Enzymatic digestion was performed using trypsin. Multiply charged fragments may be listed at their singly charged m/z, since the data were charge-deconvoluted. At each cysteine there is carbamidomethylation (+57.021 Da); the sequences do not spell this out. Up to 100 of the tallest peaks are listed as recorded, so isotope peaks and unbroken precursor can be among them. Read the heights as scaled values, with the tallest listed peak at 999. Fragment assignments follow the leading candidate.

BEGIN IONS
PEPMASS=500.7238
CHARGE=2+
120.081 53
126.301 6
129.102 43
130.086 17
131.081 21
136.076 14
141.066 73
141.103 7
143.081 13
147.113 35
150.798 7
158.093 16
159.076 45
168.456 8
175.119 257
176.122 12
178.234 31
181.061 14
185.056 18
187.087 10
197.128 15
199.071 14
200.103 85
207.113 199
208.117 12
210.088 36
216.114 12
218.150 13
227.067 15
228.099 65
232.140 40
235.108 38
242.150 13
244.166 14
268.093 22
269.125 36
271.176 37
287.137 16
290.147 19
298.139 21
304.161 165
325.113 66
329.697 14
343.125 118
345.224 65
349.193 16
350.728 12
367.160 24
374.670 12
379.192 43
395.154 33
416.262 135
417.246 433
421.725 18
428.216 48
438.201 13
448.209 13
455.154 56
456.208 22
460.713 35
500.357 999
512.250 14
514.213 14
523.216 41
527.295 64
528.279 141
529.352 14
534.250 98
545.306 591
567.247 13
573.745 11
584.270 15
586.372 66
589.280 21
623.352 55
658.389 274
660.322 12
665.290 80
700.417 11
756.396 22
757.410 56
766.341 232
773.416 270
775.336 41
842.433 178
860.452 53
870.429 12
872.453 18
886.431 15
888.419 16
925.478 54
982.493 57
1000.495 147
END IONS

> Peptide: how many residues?
8 residues in total.

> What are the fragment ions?
175.119 -> y1 +R; 304.161 -> y2 +E; 534.250 -> y4 +TE; 665.290 -> y5 +M; 766.341 -> y6 +T; 235.108 -> b2 +SF; 158.093 -> y1-NH3; 287.137 -> y2-NH3; 374.670 -> y6-H2O 2+; 448.209 -> y7-H2O 2+; 207.113 -> a2; 120.081 -> imm. F; 176.122 -> y1 M+1; 208.117 -> a2 M+1

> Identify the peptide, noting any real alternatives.
SFTMTEER, probability 0.95

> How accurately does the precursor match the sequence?
The calculated m/z equals 500.7238; accordingly, the error equals -0.1 ppm.

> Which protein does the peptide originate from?
glycerol kinase (LOC113505207, A0A7E5WTX5, Trichoplusia ni), residues 558 to 565.